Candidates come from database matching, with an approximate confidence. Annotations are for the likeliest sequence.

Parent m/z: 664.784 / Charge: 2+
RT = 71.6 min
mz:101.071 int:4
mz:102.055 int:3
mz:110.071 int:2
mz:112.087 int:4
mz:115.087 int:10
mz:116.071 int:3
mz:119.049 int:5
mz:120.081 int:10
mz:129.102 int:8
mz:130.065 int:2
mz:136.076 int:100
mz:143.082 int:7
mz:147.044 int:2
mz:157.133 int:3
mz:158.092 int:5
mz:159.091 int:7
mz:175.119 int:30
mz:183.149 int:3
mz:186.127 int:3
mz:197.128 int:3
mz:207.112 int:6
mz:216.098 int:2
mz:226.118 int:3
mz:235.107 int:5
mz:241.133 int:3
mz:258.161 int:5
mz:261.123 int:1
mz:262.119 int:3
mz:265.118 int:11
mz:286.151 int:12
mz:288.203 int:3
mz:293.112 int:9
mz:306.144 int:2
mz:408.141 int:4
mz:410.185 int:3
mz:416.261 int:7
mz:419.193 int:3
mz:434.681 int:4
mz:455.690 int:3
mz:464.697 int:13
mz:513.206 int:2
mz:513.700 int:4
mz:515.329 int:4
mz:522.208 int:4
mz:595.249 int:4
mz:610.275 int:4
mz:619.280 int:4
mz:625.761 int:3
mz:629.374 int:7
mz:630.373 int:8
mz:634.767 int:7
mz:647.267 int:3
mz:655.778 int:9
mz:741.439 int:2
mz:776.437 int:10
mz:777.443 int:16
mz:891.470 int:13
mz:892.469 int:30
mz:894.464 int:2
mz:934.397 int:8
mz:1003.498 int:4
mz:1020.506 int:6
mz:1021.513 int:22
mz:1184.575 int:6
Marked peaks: none made
What it could be: no reliable match
Precursor neutral mass: 1327.553 Da

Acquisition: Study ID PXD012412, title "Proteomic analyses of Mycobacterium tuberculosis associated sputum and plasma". The study's record names Mycobacterium tuberculosis and Homo sapiens. The sample: extract: FASP tryptic digest. The enzyme used for digestion was trypsin. Fragmentation by HCD; spectra measured on Q Exactive.